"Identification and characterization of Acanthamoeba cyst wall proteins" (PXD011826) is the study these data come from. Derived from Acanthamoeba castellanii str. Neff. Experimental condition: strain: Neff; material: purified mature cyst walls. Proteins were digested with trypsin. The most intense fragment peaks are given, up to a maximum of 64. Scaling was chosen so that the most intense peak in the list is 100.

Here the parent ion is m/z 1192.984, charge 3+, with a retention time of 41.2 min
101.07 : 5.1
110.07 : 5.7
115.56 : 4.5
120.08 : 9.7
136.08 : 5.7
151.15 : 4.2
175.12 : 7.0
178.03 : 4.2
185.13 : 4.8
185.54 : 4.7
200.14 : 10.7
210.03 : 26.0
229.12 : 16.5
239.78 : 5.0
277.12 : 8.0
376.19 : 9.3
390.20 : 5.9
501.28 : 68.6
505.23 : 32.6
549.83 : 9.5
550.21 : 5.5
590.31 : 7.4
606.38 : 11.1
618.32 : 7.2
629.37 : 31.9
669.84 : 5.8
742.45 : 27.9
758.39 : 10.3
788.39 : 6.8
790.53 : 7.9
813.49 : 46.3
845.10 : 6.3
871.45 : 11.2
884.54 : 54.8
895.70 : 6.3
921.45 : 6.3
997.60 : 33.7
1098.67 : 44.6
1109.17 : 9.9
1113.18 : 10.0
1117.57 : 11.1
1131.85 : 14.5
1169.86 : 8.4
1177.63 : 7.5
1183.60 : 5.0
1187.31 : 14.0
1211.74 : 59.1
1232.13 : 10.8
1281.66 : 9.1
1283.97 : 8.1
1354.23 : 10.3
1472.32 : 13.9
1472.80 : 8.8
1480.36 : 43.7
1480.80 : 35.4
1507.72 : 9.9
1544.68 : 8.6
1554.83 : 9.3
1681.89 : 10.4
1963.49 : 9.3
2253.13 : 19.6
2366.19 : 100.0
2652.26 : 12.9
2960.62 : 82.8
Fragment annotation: 2366.19 is b21, 501.28 is y4, 1211.74 is y11, 884.54 is y8, 813.49 is y7, 1098.67 is y10, 1480.36 is y27 2+, 997.60 is y9, 505.23 is b4, 629.37 is y5, 742.45 is y6, 2253.13 is b20, 229.12 is b2, 1187.31 is p-NH3 3+, 871.45 is b8, 606.38 is y11 2+, 1681.89 is b15, 120.08 is imm. F, 549.83 is y10 2+, 376.19 is b3, 1281.66 is b23-H2O 2+, 277.12 is internal EF, 590.31 is a5, 618.32 is b5, 175.12 is y1, 390.20 is internal FEL, 101.07 is imm. Q, 1183.60 is b21 2+, 185.13 is internal LA
Top hit: VEFELPGVPREDISLTIQDNILTLAALKPQTR - 0.90
Mods: none | Chemical formula: C160H266N42O50 | Calculated monoisotopic mass: 3575.9563 Da | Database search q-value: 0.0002 | From protein: Hsp20/alpha crystallin superfamily protein (ACA1_209250, L8GZP5) | Protein positions: 285-316 | Protein's organism: Acanthamoeba castellanii | Residues whose order the peaks leave open: V1-E2, P6-V8, P9-L15, T16-N20, P29-T31